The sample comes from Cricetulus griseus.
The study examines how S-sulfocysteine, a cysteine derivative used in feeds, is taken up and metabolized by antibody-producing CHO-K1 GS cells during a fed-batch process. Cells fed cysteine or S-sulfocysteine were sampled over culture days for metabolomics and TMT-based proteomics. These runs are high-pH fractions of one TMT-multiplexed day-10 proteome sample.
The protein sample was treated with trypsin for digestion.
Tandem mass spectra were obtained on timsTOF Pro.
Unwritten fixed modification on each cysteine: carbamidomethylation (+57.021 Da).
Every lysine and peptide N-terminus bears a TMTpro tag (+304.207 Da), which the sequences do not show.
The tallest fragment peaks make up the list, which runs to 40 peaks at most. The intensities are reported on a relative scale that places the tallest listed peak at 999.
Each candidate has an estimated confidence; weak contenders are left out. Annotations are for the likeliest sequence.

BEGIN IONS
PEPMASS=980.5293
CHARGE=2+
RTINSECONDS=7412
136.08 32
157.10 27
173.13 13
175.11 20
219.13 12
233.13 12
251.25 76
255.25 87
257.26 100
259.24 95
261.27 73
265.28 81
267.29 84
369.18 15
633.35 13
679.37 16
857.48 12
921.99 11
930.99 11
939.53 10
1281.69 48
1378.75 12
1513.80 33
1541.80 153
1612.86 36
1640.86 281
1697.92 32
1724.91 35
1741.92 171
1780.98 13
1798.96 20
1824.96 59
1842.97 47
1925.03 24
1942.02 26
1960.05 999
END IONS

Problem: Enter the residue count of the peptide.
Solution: Residues: 15.

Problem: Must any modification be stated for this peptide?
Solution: None to report.

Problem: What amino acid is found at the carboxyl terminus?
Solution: That is valine (V).

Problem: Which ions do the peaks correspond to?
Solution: 219.13 y2+, 679.37 y6+, 939.53 b5+, 1281.69 b9+, 1378.75 b10+, 1541.80 b11+, 1640.86 b12+, 1741.92 b13+, 1842.97 b14+, 921.99 b14++, 1724.91 b13-NH3+, 1824.96 b14-H2O+, 1960.05 parent+, 136.08 immonium Y

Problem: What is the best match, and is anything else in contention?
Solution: FRPSFPASSPYVTTV [firm, 99%]

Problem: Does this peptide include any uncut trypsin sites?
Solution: Missed sites: 0.